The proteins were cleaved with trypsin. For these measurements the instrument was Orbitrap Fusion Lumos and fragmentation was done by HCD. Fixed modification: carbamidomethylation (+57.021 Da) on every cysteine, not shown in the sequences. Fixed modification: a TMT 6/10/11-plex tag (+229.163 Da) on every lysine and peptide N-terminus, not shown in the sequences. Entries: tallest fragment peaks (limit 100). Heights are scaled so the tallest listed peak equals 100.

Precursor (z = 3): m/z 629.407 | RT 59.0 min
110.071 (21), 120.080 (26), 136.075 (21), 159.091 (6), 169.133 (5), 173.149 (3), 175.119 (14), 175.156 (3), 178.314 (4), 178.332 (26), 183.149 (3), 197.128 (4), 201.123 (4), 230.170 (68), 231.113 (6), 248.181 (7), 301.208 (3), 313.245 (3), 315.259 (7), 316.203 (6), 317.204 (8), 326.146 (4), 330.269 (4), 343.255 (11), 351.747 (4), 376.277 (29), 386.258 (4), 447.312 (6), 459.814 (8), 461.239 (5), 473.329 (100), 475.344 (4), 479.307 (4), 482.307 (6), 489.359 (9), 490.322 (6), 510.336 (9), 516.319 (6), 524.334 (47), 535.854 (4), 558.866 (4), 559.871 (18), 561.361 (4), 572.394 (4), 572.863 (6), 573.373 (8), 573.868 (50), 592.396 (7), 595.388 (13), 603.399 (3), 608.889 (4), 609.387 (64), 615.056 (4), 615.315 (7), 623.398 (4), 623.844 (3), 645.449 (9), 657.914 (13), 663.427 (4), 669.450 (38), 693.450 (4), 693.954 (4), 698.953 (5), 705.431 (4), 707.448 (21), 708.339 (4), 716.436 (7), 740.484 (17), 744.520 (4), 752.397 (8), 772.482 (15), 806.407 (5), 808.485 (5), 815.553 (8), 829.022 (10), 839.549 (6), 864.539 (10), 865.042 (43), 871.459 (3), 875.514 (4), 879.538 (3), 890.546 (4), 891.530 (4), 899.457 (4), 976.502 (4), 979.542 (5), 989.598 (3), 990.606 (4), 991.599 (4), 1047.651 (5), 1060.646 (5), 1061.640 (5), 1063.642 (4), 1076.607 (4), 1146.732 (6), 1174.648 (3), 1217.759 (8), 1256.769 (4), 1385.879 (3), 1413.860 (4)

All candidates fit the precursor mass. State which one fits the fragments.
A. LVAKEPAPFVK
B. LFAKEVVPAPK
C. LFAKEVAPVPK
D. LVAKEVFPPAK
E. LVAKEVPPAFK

Final answer: C, LFAKEVAPVPK.

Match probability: 99%
What each peak is: {"376.277": "y1", "473.329": "y2", "572.394": "y3", "669.450": "y4", "740.484": "y5", "839.549": "y6", "663.427": "y8++", "698.953": "y9++", "772.482": "y10++", "343.255": "b1", "490.322": "b2", "561.361": "b3", "459.814": "b4++", "1047.651": "b5", "524.334": "b5++", "1146.732": "b6", "573.868": "b6++", "1217.759": "b7", "609.387": "b7++", "657.914": "b8++", "707.448": "b9++", "315.259": "a1", "623.398": "precursor-H2O+++", "169.133": "int. PV-CO", "197.128": "int. PV", "120.080": "Imm-F", "230.170": "whole tag"}